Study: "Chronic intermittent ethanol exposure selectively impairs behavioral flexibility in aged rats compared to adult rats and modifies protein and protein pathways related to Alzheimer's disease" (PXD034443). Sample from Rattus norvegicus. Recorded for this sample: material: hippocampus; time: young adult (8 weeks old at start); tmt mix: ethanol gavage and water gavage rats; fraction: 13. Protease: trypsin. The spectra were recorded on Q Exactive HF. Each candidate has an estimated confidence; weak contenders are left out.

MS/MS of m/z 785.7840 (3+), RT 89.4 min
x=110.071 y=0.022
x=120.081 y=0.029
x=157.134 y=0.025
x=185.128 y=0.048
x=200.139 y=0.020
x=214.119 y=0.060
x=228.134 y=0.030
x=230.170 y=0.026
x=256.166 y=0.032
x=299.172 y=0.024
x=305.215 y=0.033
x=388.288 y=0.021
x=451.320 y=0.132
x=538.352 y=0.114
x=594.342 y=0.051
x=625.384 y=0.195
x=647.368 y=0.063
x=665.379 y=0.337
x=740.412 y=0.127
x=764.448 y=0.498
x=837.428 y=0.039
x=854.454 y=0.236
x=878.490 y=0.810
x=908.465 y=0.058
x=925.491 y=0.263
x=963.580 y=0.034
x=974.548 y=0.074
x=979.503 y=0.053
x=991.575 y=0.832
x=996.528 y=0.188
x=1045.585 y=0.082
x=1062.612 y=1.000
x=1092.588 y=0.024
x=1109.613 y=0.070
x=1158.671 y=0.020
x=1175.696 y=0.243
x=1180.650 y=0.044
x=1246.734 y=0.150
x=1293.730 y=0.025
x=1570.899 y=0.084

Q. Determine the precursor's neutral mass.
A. 2354.330 Da; that is (m/z − 1.00728) times 3.

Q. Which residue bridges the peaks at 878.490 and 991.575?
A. The gap comes to 113.085. The residue that fits is leucine or isoleucine (L/I), residue mass 113.084.

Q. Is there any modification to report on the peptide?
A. Yes. On the peptide: a TMTpro tag on the N-terminus and a TMTpro tag on K18.

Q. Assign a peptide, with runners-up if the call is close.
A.
  [TMTpro]-STTAVNLALALAANDSSK[TMTpro] | 0.99

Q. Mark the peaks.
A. {"b8": 1062.612, "b7": 991.575, "b6": 878.490, "b5": 764.448, "b4": 665.379, "y6": 925.491, "b9": 1175.696, "y5": 854.454, "y3": 625.384, "y7": 996.528, "b10": 1246.734, "y1": 451.320, "y4": 740.412, "y2": 538.352, "b8-17": 1045.585, "b7-17": 974.548, "y8": 1109.613, "y10(2+)": 647.368, "internal VN": 214.119, "y6-17": 908.465, "y7-17": 979.503, "b3": 594.342, "internal LA": 185.128, "y9": 1180.650, "y5-17": 837.428, "a7": 963.580, "intact tag": 305.215, "internal ALA": 256.166, "internal NL": 228.134, "internal LA-28": 157.134, "y10": 1293.730, "internal NLA": 299.172, "y8-17": 1092.588, "b9-17": 1158.671, "internal NL-28": 200.139}